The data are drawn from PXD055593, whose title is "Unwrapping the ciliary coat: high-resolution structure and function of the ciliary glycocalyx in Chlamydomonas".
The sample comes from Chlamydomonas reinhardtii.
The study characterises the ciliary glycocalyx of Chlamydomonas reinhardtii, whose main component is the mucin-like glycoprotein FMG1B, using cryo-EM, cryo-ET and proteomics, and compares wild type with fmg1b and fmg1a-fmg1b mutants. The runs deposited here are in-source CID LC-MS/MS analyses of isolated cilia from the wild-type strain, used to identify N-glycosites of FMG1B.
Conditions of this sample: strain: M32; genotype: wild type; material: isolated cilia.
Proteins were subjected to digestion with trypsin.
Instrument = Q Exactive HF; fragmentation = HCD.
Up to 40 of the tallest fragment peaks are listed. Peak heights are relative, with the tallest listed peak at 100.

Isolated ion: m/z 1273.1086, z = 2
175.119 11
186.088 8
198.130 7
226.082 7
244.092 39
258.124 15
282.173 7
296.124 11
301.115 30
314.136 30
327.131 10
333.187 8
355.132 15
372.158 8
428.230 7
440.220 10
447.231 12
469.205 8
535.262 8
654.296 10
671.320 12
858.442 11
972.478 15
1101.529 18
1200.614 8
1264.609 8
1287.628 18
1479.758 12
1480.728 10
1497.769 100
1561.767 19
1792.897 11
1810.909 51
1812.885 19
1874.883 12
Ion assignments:
y1 175.119
b2 258.124
y3 333.187
y4 447.231
b6-NH3 654.296
b6 671.320
y9-CH4SO 858.442
y11-CH4SO 1101.529
y12 1264.609
y13-CH4SO 1287.628
y15-CH4SO 1497.769
y15 1561.767
y18 1874.883
Top candidate: WANEGLPTDPLSVENGAIM[+15.9949]SNASR
Reliability: probable
Error: +4.4 ppm; Matched intensity: 43%; Bond coverage: 7 of 23; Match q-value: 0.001